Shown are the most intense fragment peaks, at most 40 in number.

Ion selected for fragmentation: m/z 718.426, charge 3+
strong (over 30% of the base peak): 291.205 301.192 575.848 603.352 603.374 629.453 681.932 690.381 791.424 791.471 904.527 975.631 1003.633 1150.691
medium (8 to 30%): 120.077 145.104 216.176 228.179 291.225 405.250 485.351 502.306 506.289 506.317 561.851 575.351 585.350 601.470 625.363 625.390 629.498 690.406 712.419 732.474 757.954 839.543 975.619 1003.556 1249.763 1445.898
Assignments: {"405.250": "y2", "603.352": "y4", "690.381": "y5", "791.424": "y6", "904.527": "y7", "629.453": "b3", "1003.633": "b7", "502.306": "b7²⁺", "1150.691": "b8", "575.848": "b8²⁺", "1249.763": "b9", "625.390": "b9²⁺", "681.932": "b10²⁺", "585.350": "y4-H2O", "1445.898": "b11-H2O", "601.470": "a3", "975.619": "a7", "712.419": "p-H2O³⁺"}
Call: (+144.10)-VLK(+144.10)PGGYFVLTSPTNK(+144.10) [99%]
Modifications: an iTRAQ 4-plex tag on the N-terminus, an iTRAQ 4-plex tag on K3 and an iTRAQ 4-plex tag on K16
Explained intensity: 56%
Bond coverage: 8 of 15
Neutral mass: 2152.256 Da

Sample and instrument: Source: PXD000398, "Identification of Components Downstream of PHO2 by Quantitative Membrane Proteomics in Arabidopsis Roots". The biological source of the sample is Arabidopsis thaliana. Sample conditions: material: root; fraction: SCX fraction 48. The proteins underwent trypsin digestion. The mass spectrometer used for acquisition was TripleTOF 5600.